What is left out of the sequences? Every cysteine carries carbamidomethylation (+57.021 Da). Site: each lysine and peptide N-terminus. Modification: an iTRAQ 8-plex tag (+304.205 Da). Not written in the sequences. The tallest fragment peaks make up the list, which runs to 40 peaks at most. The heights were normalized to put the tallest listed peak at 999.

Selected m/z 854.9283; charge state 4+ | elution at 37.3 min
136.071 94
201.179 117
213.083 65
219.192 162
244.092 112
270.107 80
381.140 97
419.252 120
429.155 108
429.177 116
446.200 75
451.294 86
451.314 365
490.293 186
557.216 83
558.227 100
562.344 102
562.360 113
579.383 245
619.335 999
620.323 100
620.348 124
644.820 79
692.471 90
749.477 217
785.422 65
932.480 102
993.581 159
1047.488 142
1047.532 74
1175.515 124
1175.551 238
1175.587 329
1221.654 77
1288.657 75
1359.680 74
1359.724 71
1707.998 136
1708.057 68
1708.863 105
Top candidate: NAEPSEDQIAYEGPDFQDLDEGLQK [firm, 99%]
Modified residues: only the fixed ones
Elemental formula: C134[13C]14H226N36[15N]2O54
Bonds covered: 14 of 24
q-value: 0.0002
Protein match: Mitochondrial glycoprotein (Ahy_B07g087793, A0A444YCZ8)
Organism: Arachis hypogaea
Residues the ladder does not order: P4-E6, Y11-G13, P14-Q17, D18-E21
Peak annotations:
136.071 94 unknown
201.179 117 unknown
213.083 65 unknown
219.192 162 unknown
244.092 112 internal DQ
270.107 80 internal GPD
381.140 97 unknown
419.252 120 b1
429.155 108 unknown
429.177 116 unknown
446.200 75 unknown
451.294 86 unknown
451.314 365 y1
490.293 186 b2
557.216 83 internal PSEDQ
558.227 100 unknown
562.344 102 y2-NH3
562.360 113 unknown
579.383 245 y2
619.335 999 b3
620.323 100 unknown
620.348 124 unknown
644.820 79 unknown
692.471 90 y3
749.477 217 y4
785.422 65 b5-H2O
932.480 102 b6
993.581 159 unknown
1047.488 142 b7
1047.532 74 unknown
1175.515 124 unknown
1175.551 238 b8
1175.587 329 unknown
1221.654 77 y8
1288.657 75 b9
1359.680 74 b10
1359.724 71 unknown
1707.998 136 unknown
1708.057 68 unknown
1708.863 105 y12

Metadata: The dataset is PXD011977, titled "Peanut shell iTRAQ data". The sample was taken from Arachis hypogaea. Experimental condition: run type: fraction series; material: shell; extract: high-pH reversed-phase peptide fraction; itraq channels: mixed treatment conditions. Cleaved with trypsin. The data come from TripleTOF 5600.